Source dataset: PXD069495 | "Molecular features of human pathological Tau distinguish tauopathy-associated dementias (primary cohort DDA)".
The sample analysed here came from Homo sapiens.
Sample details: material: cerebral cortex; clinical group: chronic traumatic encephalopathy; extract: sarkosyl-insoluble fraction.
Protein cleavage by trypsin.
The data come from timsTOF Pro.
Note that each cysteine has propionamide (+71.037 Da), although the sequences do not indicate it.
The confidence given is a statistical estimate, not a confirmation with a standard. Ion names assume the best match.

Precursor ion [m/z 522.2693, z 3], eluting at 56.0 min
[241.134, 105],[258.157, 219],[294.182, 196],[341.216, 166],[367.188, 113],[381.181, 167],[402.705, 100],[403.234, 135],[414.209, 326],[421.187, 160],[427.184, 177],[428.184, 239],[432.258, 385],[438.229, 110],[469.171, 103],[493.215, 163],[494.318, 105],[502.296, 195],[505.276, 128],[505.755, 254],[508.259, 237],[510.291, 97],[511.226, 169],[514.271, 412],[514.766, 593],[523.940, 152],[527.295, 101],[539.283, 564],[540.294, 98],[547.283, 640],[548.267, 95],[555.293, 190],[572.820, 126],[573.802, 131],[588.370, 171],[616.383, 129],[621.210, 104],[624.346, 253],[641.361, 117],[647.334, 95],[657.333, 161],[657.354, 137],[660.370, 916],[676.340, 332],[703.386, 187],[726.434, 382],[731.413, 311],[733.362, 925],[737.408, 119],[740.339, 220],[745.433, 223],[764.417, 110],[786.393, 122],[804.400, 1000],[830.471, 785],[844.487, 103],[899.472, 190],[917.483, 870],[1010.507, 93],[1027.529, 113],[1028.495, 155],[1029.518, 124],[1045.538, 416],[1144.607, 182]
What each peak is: 294.182: y2 | 438.229: y4 | 539.283: y5 | 676.340: y6 | 733.362: y7 | 367.188: y7²⁺ | 804.400: y8 | 402.705: y8²⁺ | 917.483: y9 | 1045.538: y10 | 1144.607: y11 | 421.187: b3 | 786.393: y8-H2O | 899.472: y9-H2O | 1027.529: y10-H2O | 514.271: y10-H2O²⁺ | 514.766: y10-NH3²⁺ | 657.333: y12-NH3²⁺ | 341.216: int. VQL | 527.295: int. WVQL
Possible sequences:
  YAWVQLAGHTGSFK | very strong, 99%
Modified residues: none
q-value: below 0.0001
Protein: Inositol-trisphosphate 3-kinase A (ITPKA, P23677)
Residues: 186-199
Organism: Homo sapiens
Neutral mass: 1563.786 Da